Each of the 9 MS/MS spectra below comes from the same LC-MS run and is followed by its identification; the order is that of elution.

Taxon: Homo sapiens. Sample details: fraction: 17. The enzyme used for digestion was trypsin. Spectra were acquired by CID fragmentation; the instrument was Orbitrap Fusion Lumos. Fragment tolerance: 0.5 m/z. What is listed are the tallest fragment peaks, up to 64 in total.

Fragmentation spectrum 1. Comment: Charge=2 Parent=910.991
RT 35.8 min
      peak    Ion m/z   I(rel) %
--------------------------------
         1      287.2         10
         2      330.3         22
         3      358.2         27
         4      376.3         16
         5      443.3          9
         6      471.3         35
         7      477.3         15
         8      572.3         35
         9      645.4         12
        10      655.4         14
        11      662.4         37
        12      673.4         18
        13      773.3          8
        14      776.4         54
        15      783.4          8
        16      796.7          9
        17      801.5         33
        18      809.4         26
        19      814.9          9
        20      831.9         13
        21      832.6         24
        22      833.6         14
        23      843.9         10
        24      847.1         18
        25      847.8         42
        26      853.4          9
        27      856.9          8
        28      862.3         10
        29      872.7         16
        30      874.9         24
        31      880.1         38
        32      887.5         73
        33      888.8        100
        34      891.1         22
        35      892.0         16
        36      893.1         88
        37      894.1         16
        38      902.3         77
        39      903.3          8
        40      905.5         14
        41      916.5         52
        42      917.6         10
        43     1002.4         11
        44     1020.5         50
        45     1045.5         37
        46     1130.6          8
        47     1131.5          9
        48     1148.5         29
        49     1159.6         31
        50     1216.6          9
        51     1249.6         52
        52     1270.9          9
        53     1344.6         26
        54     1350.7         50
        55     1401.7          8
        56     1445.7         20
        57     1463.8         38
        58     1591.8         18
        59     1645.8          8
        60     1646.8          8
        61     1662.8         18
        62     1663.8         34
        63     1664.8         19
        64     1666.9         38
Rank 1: (tmt)-GALTTQDENGQTK(tmt) [0.99]
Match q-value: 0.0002
Labelled peaks:
287.2 → b1
330.3 → a2
358.2 → b2
376.3 → y1
443.3 → a3
471.3 → b3
477.3 → y2
572.3 → b4
645.4 → a5
655.4 → b5-H2O
662.4 → y4
673.4 → b5
773.3 → a6
776.4 → y5
783.4 → b6-H2O
801.5 → b6
902.3 → precursor-H2O++
905.5 → y6
916.5 → b7
917.6 → b7 isotope
1020.5 → y7
1045.5 → b8
1130.6 → y8-H2O
1131.5 → y8-NH3
1148.5 → y8
1159.6 → b9
1216.6 → b10
1249.6 → y9
1344.6 → b11
1350.7 → y10
1445.7 → b12
1463.8 → y11

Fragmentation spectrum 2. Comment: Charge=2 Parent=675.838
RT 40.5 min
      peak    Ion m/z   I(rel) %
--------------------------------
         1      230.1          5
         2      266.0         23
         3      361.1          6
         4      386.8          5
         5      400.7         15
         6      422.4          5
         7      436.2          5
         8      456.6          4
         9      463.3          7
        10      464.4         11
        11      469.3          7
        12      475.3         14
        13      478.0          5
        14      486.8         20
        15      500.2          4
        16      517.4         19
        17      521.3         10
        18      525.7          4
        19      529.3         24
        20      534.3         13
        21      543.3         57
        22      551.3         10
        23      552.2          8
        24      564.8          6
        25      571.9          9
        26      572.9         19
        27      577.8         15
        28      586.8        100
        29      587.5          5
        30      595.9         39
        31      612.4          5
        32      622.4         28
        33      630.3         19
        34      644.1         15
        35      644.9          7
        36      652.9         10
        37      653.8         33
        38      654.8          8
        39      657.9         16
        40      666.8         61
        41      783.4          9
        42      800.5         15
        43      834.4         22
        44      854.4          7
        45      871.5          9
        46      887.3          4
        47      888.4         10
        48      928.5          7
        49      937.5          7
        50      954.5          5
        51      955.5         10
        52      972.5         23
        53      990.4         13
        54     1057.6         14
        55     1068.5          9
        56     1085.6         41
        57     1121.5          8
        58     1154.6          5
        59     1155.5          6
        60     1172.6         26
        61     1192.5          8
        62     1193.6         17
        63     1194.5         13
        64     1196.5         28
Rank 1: (tmt)-MRPGEATLSC(cam) [0.99]
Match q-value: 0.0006
Labelled peaks:
266.0 → y2
400.7 → b5++
436.2 → b6++
486.8 → b7++ or y9-H2O++
500.2 → b2-NH3
517.4 → b2
543.3 → b8++
551.3 → y5
586.8 → b9++
666.8 → precursor-H2O++
783.4 → b5-NH3
800.5 → b5
834.4 → y8
854.4 → b6-NH3
871.5 → b6
954.5 → b7-H2O
955.5 → b7-NH3
972.5 → b7
990.4 → y9
1057.6 → a8
1068.5 → b8-NH3
1085.6 → b8
1154.6 → b9-H2O
1172.6 → b9

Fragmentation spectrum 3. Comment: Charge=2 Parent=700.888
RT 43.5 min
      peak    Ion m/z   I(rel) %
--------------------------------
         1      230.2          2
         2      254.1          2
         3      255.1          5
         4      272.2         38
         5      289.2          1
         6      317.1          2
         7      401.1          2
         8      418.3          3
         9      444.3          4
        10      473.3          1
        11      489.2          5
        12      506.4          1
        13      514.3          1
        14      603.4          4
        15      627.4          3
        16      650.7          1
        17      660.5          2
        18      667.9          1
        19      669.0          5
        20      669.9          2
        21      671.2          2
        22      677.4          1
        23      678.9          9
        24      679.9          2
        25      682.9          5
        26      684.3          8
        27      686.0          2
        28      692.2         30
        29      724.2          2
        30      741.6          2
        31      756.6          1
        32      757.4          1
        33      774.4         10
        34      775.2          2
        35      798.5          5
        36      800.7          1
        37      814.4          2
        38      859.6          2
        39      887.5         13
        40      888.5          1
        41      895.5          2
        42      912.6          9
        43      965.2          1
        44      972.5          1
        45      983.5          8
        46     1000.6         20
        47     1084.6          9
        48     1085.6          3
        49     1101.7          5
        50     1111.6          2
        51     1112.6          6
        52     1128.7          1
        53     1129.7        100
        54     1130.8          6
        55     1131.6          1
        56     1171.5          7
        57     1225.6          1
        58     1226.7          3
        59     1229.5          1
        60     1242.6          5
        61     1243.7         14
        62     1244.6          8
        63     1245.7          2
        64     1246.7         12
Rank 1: (tmt)-STANGNLLEPR [0.99]
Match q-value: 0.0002
Labelled peaks:
255.1 → y2-NH3
272.2 → y2
317.1 → b1
401.1 → y3
418.3 → b2
489.2 → b3
603.4 → b4
627.4 → y5
660.5 → b5
692.2 → precursor-H2O++
774.4 → b6
798.5 → y7
887.5 → b7
888.5 → b7 isotope
895.5 → y8-NH3
912.6 → y8
1000.6 → b8
1084.6 → y10
1085.6 → y10 isotope
1101.7 → a9
1111.6 → b9-H2O
1112.6 → b9-NH3
1129.7 → b9
1130.8 → b9 isotope
1226.7 → b10

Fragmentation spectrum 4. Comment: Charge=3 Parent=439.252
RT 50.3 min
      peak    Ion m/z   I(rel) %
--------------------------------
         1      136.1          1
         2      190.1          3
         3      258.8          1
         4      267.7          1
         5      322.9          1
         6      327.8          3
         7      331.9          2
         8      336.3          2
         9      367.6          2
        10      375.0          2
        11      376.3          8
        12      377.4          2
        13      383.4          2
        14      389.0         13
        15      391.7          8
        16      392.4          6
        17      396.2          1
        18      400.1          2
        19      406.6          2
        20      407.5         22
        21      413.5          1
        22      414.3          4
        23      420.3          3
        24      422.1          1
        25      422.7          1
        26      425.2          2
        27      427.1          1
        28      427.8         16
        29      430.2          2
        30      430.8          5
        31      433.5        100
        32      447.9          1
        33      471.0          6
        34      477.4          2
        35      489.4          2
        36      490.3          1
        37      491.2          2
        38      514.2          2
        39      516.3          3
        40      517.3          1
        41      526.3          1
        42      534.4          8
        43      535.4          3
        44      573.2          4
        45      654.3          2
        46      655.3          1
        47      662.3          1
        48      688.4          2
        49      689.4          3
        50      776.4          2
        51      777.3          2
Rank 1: (tmt)-FNYQGTK(tmt) [0.99]
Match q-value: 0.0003
Labelled peaks:
331.9 → y4++
376.3 → y1
391.7 → b4++
420.3 → b5++
433.5 → precursor-H2O+++
477.4 → y2
491.2 → b2
516.3 → y3-H2O
534.4 → y3
535.4 → y3 isotope

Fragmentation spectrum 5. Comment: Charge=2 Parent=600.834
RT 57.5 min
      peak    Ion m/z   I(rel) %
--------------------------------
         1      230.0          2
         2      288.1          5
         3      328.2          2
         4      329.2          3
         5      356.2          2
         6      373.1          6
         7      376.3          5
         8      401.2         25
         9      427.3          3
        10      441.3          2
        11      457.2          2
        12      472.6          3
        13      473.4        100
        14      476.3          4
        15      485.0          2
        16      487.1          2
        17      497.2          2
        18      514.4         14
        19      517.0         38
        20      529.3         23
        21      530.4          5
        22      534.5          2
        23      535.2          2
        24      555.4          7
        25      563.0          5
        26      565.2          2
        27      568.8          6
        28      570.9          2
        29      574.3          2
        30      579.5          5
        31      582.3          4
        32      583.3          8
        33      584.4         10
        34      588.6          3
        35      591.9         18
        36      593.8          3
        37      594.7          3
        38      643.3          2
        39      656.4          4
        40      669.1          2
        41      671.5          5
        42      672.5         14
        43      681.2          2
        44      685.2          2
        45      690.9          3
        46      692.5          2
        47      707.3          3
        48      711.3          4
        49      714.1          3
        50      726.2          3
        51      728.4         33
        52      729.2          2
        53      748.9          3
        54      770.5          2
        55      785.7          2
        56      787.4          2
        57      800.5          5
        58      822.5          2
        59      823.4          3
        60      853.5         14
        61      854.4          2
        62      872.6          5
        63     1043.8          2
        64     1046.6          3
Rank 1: (ac)-MNLQAQPK(tmt) [0.99]
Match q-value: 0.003
Labelled peaks:
288.1 → b2
376.3 → y1
401.2 → b3
473.4 → y2
514.4 → y7++
529.3 → b4
530.4 → b4 isotope
582.3 → b5-H2O
583.3 → b5-NH3
584.4 → y3-NH3
591.9 → precursor-H2O++
672.5 → y4
711.3 → b6-NH3
728.4 → b6
729.2 → b6 isotope
800.5 → y5

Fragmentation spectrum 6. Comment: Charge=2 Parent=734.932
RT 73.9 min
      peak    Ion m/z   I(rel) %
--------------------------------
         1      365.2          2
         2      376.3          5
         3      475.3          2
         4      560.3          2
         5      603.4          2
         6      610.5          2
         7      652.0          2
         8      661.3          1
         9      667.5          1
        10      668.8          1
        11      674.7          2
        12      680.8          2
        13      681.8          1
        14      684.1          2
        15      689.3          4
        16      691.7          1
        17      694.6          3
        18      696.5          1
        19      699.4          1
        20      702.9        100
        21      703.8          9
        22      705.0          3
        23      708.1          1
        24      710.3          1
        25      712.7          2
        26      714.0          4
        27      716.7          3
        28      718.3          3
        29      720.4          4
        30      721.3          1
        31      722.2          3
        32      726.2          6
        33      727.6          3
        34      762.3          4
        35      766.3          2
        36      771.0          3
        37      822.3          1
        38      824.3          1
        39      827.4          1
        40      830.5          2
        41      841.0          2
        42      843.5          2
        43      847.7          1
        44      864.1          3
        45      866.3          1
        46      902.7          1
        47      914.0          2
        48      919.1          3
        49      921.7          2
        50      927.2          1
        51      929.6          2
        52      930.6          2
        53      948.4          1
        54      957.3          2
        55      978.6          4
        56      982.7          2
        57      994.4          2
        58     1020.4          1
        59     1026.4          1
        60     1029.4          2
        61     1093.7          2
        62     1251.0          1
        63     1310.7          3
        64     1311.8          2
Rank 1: (tmt)-YM(ox)VNLQVK(tmt) [0.90]
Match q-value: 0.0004
Labelled peaks:
376.3 → y1
475.3 → y2
830.5 → y5
994.4 → b6
1093.7 → b7

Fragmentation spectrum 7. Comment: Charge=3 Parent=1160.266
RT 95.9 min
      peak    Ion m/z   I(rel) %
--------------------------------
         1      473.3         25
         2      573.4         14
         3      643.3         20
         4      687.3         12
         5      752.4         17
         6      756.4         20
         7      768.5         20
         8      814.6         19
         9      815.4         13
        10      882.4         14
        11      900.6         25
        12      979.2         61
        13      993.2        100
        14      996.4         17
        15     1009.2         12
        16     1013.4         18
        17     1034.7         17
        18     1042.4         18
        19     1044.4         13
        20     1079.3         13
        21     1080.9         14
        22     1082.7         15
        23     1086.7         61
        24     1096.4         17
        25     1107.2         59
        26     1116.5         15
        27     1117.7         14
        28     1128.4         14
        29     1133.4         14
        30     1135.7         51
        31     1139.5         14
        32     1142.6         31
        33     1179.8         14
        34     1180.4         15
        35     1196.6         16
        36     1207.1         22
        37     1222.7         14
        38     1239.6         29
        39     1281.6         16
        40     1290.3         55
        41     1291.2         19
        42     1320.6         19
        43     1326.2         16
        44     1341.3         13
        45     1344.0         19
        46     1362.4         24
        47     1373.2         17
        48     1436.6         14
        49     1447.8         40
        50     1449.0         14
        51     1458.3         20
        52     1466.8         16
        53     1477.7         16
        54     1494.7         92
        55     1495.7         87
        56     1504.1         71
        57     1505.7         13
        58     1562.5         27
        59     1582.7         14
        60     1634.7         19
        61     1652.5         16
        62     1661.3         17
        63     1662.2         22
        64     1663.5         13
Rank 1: (tmt)-QDLGLGSPAQLSSSGK(tmt)PGTAYYSFSATSSR [0.90]
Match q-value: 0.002
Labelled peaks:
473.3 → b2
643.3 → b4
756.4 → b5
814.6 → b15++
882.4 → b7-H2O
900.6 → b7
993.2 → b16++
1042.4 → y18++
1142.6 → y20++
1196.6 → b10
1239.6 → y11
1290.3 → y23++
1362.4 → y25++
1436.6 → b24++
1466.8 → b13-NH3
1477.7 → y14-NH3
1494.7 → y14
1495.7 → y14 isotope
1504.1 → y28++

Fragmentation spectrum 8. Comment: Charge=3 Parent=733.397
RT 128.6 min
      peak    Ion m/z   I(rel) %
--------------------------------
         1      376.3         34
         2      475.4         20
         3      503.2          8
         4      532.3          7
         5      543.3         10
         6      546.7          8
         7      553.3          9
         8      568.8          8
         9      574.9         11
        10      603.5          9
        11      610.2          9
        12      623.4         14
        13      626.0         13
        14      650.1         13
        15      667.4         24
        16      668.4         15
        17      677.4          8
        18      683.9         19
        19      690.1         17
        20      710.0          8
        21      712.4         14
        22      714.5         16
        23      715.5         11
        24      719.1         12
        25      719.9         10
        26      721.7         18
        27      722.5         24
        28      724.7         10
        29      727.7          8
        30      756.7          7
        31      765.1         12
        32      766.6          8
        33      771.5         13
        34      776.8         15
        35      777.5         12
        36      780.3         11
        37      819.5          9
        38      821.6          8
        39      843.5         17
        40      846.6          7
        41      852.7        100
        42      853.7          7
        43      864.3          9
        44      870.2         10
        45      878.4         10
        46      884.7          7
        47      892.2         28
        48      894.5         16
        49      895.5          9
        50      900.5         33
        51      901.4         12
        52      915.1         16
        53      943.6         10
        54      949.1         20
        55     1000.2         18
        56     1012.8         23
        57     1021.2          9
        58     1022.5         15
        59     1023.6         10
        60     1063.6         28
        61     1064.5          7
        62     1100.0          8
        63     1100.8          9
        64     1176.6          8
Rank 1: (tmt)-LAELDEYLQNLNHIQR [0.99]
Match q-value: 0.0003
Labelled peaks:
532.3 → b7++
543.3 → b3
553.3 → y4
568.8 → y9++
650.1 → y10++
667.4 → y5
710.0 → b10++
714.5 → y11++
727.7 → precursor-H2O+++
766.6 → b11++
771.5 → b5
780.3 → y6
892.2 → b13++
894.5 → y7
895.5 → y7 isotope
900.5 → b6
901.4 → b6 isotope
1012.8 → b15++
1022.5 → y8
1023.6 → y8 isotope
1063.6 → b7
1064.5 → b7 isotope
1176.6 → b8

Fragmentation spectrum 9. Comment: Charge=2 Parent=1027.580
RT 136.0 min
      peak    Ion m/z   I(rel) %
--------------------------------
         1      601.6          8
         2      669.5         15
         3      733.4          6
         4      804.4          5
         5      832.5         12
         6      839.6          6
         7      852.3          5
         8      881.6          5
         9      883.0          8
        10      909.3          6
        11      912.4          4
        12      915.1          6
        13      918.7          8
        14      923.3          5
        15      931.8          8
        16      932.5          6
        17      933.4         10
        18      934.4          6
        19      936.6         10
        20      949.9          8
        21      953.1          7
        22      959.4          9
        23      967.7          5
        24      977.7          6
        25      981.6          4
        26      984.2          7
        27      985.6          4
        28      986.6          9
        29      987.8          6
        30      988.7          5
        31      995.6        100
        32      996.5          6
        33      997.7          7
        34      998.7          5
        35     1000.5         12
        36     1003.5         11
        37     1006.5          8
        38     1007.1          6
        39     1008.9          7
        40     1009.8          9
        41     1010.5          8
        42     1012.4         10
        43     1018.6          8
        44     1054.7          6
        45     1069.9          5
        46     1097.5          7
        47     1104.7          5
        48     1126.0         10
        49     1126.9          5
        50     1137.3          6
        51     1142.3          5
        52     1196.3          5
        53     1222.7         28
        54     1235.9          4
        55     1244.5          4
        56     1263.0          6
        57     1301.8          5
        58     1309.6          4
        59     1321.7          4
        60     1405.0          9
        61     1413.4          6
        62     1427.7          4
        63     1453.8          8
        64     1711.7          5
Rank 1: (tmt)-LSGVM(ox)VPAPIQDLEALR [0.90]
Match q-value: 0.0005
Labelled peaks:
733.4 → b5
832.5 → b6
1000.5 → b8
1018.6 → precursor-H2O++
1054.7 → y9
1097.5 → b9
1222.7 → y11
1453.8 → b12